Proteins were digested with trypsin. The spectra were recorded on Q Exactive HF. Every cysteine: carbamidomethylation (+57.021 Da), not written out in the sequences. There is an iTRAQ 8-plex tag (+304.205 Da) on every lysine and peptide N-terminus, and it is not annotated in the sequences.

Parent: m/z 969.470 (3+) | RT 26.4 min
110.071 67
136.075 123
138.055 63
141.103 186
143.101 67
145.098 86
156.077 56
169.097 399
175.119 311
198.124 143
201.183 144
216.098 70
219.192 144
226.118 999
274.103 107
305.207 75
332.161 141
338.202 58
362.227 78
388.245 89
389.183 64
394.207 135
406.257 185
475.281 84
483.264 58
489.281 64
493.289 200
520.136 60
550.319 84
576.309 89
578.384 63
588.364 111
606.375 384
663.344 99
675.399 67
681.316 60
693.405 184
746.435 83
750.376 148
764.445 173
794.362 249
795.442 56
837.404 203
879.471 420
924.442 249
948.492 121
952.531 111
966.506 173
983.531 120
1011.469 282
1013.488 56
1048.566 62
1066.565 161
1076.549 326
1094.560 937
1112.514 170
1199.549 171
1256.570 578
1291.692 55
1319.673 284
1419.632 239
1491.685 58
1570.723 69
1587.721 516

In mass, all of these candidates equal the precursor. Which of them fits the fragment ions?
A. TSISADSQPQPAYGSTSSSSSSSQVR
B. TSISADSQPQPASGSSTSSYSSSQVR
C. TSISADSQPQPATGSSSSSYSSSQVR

TSISADSQPQPAYGSTSSSSSSSQVR, choice A.

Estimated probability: 0.99
Assignments: 226.118 -> int QP, 1094.560 -> b8, 1256.570 -> y13, 1587.721 -> y16, 879.471 -> b6, 169.097 -> int PA, 606.375 -> b3, 1076.549 -> b8-H2O, 175.119 -> y1, 1319.673 -> b10, 1011.469 -> y10, 794.362 -> y16++, 924.442 -> y9, 1419.632 -> y14, 837.404 -> y8, 493.289 -> b2, 141.103 -> int PA-CO, 406.257 -> b1, 693.405 -> b4, 764.445 -> b5, 966.506 -> b7, 1199.549 -> y12, 1112.514 -> y11, 1066.565 -> a8, 750.376 -> y7, 198.124 -> int QP-CO, 332.161 -> int PAY, 394.207 -> int PQPA, 136.075 -> imm(Y), 948.492 -> b7-H2O, 588.364 -> b3-H2O, 274.103 -> int SAD, 663.344 -> y6, 576.309 -> y5, 475.281 -> b2-H2O, 746.435 -> b5-H2O, 216.098 -> int SQ, 675.399 -> b4-H2O, 389.183 -> int PAYG, 489.281 -> y4, 578.384 -> a3